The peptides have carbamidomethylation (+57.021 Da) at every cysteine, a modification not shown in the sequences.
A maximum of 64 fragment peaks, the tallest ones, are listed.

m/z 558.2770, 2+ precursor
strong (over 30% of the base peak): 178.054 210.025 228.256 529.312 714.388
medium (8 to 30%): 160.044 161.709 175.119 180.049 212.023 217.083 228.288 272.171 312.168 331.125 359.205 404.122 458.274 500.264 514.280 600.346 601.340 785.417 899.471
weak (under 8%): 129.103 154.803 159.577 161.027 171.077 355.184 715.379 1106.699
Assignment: TDNANAAVSPR, probability 99%
Chemical formula: C44H74N16O18
Matched intensity: 36%
Bond coverage: 9 of 10
Fragment assignments:
ion	m/z
y1 +R	175.119
y2 +P	272.171
y3 +S	359.205
y4 +V	458.274
y5 +A	529.312
y6 +A	600.346
y7 +N	714.388
y8 +A	785.417
y9 +N	899.471
b2 +TD	217.083
b3 +N	331.125

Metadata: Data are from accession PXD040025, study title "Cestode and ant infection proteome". Sampled organism(s): Temnothorax nylanderi. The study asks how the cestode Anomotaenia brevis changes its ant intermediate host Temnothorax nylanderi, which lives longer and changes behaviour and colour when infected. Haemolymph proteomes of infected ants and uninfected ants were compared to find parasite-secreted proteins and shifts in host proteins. Peptides were generated by digestion with trypsin. MS instrument: Q Exactive HF | fragmentation: HCD.